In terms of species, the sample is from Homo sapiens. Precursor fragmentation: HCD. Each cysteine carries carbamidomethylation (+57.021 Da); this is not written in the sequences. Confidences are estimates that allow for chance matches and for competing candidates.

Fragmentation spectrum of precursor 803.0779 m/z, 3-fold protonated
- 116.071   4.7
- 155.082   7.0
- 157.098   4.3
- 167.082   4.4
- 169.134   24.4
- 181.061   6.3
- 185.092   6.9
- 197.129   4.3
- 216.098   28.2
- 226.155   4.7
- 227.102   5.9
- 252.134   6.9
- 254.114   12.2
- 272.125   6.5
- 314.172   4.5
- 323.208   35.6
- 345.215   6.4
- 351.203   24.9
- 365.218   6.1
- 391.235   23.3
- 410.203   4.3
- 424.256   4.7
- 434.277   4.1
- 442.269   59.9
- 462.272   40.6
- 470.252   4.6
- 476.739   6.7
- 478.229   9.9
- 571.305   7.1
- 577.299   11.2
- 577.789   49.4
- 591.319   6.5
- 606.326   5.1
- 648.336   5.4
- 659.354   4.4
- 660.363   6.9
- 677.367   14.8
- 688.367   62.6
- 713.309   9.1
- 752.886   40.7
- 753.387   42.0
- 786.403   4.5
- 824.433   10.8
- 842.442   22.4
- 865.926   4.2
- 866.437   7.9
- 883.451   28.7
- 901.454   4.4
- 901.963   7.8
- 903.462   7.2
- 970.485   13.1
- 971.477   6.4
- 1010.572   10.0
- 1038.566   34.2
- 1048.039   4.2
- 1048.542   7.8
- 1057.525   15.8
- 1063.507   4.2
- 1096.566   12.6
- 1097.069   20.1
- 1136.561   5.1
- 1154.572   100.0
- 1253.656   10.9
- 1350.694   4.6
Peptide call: SQPPPVAPEPGPVPSSPSQEPPTK
Match confidence: 0.99
Calculated monoisotopic mass: 2406.2067 Da; Source protein: UBX domain-containing protein 1 (UBXN1, Q04323); Observed mass: 2406.212 Da; Residues the ladder does not order: S1-Q2, P5-V6, P8-E9, P10-G11, S18-Q19, P22-K24
Ion assignments: 1154.572 -> b12; 442.269 -> y4; 577.789 -> y11(2+); 753.387 -> y15(2+)+i; 752.886 -> y15(2+); 462.272 -> PPPVA internal; 883.451 -> y8; 216.098 -> b2; 351.203 -> PGPV internal; 169.134 -> PV-28 internal; 391.235 -> PPPV internal; 1097.069 -> y22(2+)+i; 1057.525 -> b11; 677.367 -> b7; 970.485 -> y9; 1096.566 -> y22(2+); 254.114 -> PSS-18 internal; 577.299 -> PEPGPV internal; 1253.656 -> b13; 478.229 -> PEPGP internal; 866.437 -> y8-17; 901.963 -> y18(2+)+i; 1048.542 -> y21(2+)+i; 903.462 -> b9; 571.305 -> y5; 155.082 -> PG internal; 252.134 -> PGP internal; 185.092 -> PS internal; 476.739 -> y9-18(2+); 272.125 -> PSS internal; 345.215 -> y3; 365.218 -> PPVA internal; 227.102 -> PE internal; 1136.561 -> b12-18; 606.326 -> b6; 116.071 -> y2-17(2+); 424.256 -> y4-18; 1350.694 -> b14; 786.403 -> y7; 167.082 -> PS-18 internal; 901.454 -> y18(2+); 659.354 -> b7-18; 197.129 -> PV internal; 157.098 -> PS-28 internal; 410.203 -> b4; 1048.039 -> y21(2+); 865.926 -> y17(2+)